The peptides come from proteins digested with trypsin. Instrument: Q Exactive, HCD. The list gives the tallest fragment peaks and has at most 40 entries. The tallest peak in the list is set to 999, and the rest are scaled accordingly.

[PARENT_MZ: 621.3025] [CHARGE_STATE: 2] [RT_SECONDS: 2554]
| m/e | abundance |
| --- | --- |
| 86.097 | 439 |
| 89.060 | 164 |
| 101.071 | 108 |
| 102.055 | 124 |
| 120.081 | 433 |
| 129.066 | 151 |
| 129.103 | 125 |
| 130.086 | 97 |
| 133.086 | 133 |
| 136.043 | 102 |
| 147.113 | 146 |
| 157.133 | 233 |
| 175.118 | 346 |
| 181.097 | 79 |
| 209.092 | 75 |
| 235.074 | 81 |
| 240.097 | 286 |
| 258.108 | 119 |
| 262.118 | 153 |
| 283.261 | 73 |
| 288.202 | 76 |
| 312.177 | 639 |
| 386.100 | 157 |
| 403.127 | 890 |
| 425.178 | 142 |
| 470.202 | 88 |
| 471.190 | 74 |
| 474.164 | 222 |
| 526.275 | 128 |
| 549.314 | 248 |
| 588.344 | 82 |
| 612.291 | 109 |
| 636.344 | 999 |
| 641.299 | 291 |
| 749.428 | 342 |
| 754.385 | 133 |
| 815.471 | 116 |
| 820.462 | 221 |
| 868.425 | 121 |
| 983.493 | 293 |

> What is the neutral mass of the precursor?
Computed: 1240.590 Da. Method: (m/z − 1.00728) × 2.

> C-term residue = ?
That is arginine (R).

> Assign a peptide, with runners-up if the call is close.
1) EPFNIDVDHR (99%)

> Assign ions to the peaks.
[(175.118, "y1"), (312.177, "y2"), (526.275, "y4"), (641.299, "y5"), (754.385, "y6"), (868.425, "y7"), (209.092, "b2-H2O"), (470.202, "b4-H2O"), (471.190, "b4-NH3"), (102.055, "a1"), (612.291, "prec-H2O^2"), (86.097, "imm(L/I)"), (120.081, "imm(F)")]

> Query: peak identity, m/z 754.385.
mz=754.385; ion=y6; description=the last 6 residues (IDVDHR), charge 1+

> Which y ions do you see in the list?
y1, y2, y4, y5, y6 and y7.

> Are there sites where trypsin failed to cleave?
Zero.

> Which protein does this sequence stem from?
Contactin-associated protein-like 2 (Cntnap2, Q9CPW0), residues 1097 to 1106.